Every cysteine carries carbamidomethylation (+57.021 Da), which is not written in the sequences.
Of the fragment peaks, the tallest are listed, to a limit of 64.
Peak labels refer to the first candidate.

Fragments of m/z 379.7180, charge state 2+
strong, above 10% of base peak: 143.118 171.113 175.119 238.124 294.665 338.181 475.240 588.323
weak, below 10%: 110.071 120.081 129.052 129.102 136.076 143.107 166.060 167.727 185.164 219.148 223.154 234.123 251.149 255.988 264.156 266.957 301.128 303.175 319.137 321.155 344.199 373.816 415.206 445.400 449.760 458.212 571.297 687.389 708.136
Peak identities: y1 +R at 175.119; y2 +Y at 338.181; y3 +H at 475.240; y4 +I at 588.323; y4++ at 294.665; y5 +V at 687.389; y5++ at 344.199; b2 +AV at 171.113; y2-NH3 at 321.155; y3-NH3 at 458.212; y4-NH3 at 571.297; a2 at 143.118; int IH-CO at 223.154; int IH at 251.149; int HY at 301.128; imm H at 110.071; imm Y at 136.076
Rank 1: AVIHYR
ID confidence: 99%
Next best: none
Theoretical neutral mass: 757.4235 Da | Intensity explained: 81% | Source protein: Actin-related protein 2/3 complex subunit 2 (ARPC2, O15144) | Position in protein: 142-147 | Taxon: Homo sapiens | Measured neutral mass: 757.421 Da | Residues whose order the peaks leave open: none

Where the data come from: The sample comes from Homo sapiens. Proteins were cut into peptides with trypsin. Peptide fragmentation: HCD.